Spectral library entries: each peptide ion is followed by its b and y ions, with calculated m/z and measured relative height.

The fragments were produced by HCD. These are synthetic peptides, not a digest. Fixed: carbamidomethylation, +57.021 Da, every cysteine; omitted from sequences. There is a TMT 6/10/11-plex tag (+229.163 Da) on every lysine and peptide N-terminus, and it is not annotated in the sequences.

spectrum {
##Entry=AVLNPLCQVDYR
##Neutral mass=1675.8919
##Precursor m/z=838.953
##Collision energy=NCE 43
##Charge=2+
175.119 | 23 (y1);
301.207 | 56 (b1);
338.182 | 100 (y2);
400.276 | 44 (b2);
453.209 | 3 (y3);
513.360 | 23 (b3);
552.278 | 2 (y4);
627.403 | 41 (b4);
680.336 | 2 (y5);
724.456 | 4 (b5);
837.540 | 4 (b6);
840.367 | 2 (y6);
1050.504 | 7 (y8);
1164.547 | 3 (y9);
1277.631 | 2 (y10);
1376.699 | 2 (y11)
}

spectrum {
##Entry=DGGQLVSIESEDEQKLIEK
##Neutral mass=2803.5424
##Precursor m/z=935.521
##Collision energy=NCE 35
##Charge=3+
345.197 | 58 (b1);
376.276 | 100 (y1);
402.219 | 15 (b2);
459.240 | 18 (b3);
505.318 | 53 (y2);
587.299 | 83 (b4);
608.905 | 36 (y6^2+);
618.402 | 53 (y3);
673.426 | 65 (y7^2+);
700.383 | 100 (b5);
731.486 | 58 (y4);
799.451 | 98 (b6);
838.977 | 20 (y10^2+);
886.483 | 51 (b7);
903.498 | 34 (y11^2+);
999.567 | 21 (b8);
1003.557 | 26 (y13^2+);
1037.539 | 20 (b15^2+);
1053.091 | 20 (y14^2+);
1094.081 | 19 (b16^2+);
1128.610 | 27 (b9);
1150.623 | 15 (b17^2+);
1215.642 | 26 (b10);
1230.683 | 23 (y18^2+);
1459.711 | 38 (b12);
1676.947 | 21 (y10)
}

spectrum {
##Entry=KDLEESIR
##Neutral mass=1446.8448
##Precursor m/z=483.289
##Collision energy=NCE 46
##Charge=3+
175.119 | 100 (y1);
288.203 | 10 (y2);
294.218 | 6 (b1^2+);
351.731 | 95 (b2^2+);
375.235 | 34 (y3);
408.273 | 21 (b3^2+);
472.794 | 48 (b4^2+);
504.278 | 25 (y4);
537.316 | 32 (b5^2+);
580.832 | 8 (b6^2+);
587.428 | 2 (b1);
633.320 | 10 (y5);
702.455 | 4 (b2);
746.404 | 39 (y6);
861.431 | 13 (y7)
}

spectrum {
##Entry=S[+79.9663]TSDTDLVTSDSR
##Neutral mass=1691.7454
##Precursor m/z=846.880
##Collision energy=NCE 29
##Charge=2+
175.119 | 9 (y1);
262.151 | 100 (y2);
377.178 | 3 (y3);
397.169 | 12 (b1);
464.210 | 5 (y4);
565.258 | 12 (y5);
664.326 | 6 (y6);
700.275 | 11 (b4);
777.410 | 32 (y7);
892.437 | 4 (y8);
916.350 | 12 (b6);
993.485 | 22 (y9);
1029.434 | 6 (b7);
1108.512 | 3 (y10);
1128.502 | 5 (b8);
1195.544 | 6 (y11);
1296.591 | 9 (y12);
1431.609 | 5 (b11)
}

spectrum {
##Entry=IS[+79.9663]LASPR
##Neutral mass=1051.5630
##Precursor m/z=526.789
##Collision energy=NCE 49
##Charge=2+
175.119 | 100 (y1);
272.172 | 84 (y2);
343.254 | 63 (b1);
359.204 | 29 (y3);
430.241 | 17 (y4);
510.253 | 3 (b2);
623.337 | 4 (b3)
}

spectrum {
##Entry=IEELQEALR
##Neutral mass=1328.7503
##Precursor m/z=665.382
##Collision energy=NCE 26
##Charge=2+
175.119 | 100 (y1);
288.203 | 6 (y2);
343.254 | 53 (b1);
359.240 | 75 (y3);
472.297 | 41 (b2);
488.283 | 8 (y4);
601.339 | 55 (b3);
616.341 | 10 (y5);
714.424 | 33 (b4);
729.425 | 50 (y6);
842.482 | 32 (b5);
858.468 | 36 (y7);
971.525 | 73 (b6);
987.511 | 67 (y8);
1042.562 | 58 (b7);
1155.646 | 48 (b8)
}

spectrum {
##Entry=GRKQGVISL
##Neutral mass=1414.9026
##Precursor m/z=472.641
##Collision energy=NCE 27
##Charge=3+
219.134 | 100 (y2);
542.853 | 33 (b6^2+);
599.395 | 67 (b7^2+)
}